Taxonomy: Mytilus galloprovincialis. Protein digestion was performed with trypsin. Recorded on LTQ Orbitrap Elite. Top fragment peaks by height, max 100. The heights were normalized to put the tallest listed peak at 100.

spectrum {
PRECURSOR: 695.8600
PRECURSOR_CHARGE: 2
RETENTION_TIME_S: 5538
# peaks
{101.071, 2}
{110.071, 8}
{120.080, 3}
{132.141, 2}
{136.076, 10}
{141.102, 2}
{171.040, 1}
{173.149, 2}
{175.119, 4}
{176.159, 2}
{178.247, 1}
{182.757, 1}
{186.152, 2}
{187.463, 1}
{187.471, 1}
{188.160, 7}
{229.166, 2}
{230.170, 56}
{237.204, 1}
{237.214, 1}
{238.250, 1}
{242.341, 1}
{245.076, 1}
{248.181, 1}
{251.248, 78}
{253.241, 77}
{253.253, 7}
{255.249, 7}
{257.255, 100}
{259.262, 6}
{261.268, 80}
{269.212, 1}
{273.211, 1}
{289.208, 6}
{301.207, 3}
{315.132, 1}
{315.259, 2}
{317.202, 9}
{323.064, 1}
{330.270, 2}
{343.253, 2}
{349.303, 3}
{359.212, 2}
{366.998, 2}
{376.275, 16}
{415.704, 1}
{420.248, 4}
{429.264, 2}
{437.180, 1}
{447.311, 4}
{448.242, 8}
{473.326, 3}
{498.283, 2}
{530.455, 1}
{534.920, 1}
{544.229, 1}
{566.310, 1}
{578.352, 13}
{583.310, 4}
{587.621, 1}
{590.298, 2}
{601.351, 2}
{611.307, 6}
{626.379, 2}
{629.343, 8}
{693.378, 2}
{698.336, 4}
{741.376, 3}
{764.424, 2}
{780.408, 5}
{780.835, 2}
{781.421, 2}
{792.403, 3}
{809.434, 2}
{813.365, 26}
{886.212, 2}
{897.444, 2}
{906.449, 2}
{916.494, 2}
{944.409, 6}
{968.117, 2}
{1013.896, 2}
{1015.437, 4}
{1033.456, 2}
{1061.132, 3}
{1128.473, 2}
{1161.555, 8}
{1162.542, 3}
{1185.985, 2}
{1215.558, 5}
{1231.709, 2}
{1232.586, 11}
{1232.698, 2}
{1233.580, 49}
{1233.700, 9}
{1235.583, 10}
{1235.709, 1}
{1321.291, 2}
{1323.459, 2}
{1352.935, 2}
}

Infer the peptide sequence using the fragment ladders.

Neutral precursor mass: 1389.705 Da, from m/z 695.8600 at charge 2+.

The y ions, taken from the C-terminus, build up from water plus a proton (19.018):
y1 376.275: +357.257 = K(+229.16)
y2 447.311: +71.036 = A
y3 578.352: +131.041 = M
y4 693.378: +115.026 = D
y5 780.408: +87.030 = S
Remainder from the last y ion to MH+: 610.30 = an unassigned stretch

b series (read from the N-terminus; start 1.007, a proton):
b1 317.202: +316.195 = S with the terminal +229.16
b2 448.242: +131.040 = M
b3 611.307: +163.065 = Y
b4 698.336: +87.029 = S
b5 813.365: +115.029 = D
b6 944.409: +131.044 = M
b7 1015.437: +71.028 = A
Final b -> MH+ less water: 357.27 = K(+229.16)

So the match is [TMT6plex]-SMYSDMAK[TMT6plex], and its mass works out to 1389.704 Da.

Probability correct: 0.99
Matched peaks:
y1: 376.275
y2: 447.311
y3: 578.352
y4: 693.378
y5: 780.408
b1: 317.202
b2: 448.242
b3: 611.307
b4: 698.336
b5: 813.365
b6: 944.409
b7: 1015.437
a1: 289.208
a2: 420.248
a3: 583.310
immonium Y: 136.076
whole tag: 230.170